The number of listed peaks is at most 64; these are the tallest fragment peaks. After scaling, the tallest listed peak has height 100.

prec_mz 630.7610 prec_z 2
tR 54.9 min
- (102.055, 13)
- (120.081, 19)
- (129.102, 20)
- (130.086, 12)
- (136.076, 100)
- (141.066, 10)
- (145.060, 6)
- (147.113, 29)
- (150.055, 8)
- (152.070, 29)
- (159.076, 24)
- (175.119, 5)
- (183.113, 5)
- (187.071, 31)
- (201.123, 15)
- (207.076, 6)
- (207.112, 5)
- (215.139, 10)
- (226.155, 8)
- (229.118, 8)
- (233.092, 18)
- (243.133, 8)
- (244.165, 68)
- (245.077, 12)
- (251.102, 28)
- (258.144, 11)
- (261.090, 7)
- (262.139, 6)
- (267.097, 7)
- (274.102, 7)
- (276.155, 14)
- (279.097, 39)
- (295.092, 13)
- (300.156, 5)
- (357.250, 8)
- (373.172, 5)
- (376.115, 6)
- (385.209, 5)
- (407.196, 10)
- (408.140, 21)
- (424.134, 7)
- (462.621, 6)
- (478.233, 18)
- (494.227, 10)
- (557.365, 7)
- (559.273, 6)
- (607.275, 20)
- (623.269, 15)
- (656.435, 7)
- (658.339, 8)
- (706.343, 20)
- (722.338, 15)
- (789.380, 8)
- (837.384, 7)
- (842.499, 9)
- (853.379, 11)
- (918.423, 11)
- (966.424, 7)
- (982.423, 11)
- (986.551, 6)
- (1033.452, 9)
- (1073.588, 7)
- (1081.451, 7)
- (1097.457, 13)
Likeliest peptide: YDEM(ox)VEAMEK
Confidence: fairly high
Calculated mass: 1259.5050 Da
Share of listed intensity explained: 51%
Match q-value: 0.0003
Protein: 14-3-3 domain-containing protein (AXG93_1130s1190, A0A176VJA6)
Protein positions: 24-33
Taxon: Marchantia polymorpha
Assignments:
147.113 → y1 +K
276.155 → y2 +E
407.196 → y3 +M
478.233 → y4 +A
607.275 → y5 +E
706.343 → y6 +V
853.379 → y7 +M(ox)
982.423 → y8 +E
1097.457 → y9 +D
279.097 → b2 +YD
408.140 → b3 +E
129.102 → y1-H2O
130.086 → y1-NH3
258.144 → y2-H2O
789.380 → y7-CH4SO
918.423 → y8-CH4SO
1033.452 → y9-CH4SO
261.090 → b2-H2O
251.102 → a2
201.123 → internal VE-CO
229.118 → internal VE
245.077 → internal DE
300.156 → internal VEA
102.055 → immonium E
136.076 → immonium Y
Apparently also in the isolation window: GESGSGEVSLIPK/2 at m/z 630.33, with b2 187.071, y2 244.165, b3 274.102, y3 357.250, y5 557.365, y6 656.435, y8 842.499, y10 986.551, y11 1073.588

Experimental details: Species sampled: Marchantia polymorpha. Experimental condition: run type: fraction series; material: thallus with rhizoids; pooled conditions: Tak-1, Tak-2, Mpfer-1, Mpmri-1; extract: strong cation exchange fractionation; fraction: SCX fraction 5. Digestion: trypsin. Fragmentation by HCD; spectra measured on Q Exactive Plus.